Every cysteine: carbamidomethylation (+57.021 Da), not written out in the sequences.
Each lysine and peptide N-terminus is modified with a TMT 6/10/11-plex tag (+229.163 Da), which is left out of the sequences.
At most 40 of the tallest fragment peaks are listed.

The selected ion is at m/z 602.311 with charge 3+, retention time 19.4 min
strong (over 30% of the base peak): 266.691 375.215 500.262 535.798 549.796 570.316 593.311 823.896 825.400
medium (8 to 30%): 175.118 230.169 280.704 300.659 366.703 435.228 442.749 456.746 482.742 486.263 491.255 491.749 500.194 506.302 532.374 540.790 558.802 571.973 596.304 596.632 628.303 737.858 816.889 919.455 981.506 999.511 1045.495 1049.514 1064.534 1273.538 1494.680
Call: TCHIQECDKR (0.99)
PTMs: only the fixed ones; Share of listed intensity explained: 25%; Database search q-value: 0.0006; Protein: Thrombospondin 1 (THBS1, A0ABI7YQD1); Protein positions: 422-431; Taxon: Felis catus; Observed mass: 1803.911 Da; Residues whose order the peaks leave open: E6-D8
Peaks accounted for: y1 +R = 175.118; y2 +K = 532.374; y2++ = 266.691; y6 = 1064.534; y9++ +CHI = 737.858; b2 +TC = 491.255; b3 +H = 628.303; b5++ +IQ = 435.228; b8 +ECD = 1273.538; y5-NH3 = 919.455; p-H2O+++ = 596.304; p-NH3+++ = 596.632; tag ion = 230.169

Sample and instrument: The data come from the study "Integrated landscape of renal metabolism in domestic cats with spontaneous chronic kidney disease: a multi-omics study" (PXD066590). The sample material stems from Felis catus. Sample details: material: kidney cortex. The peptides result from digestion with trypsin. Measured on Orbitrap Fusion Lumos.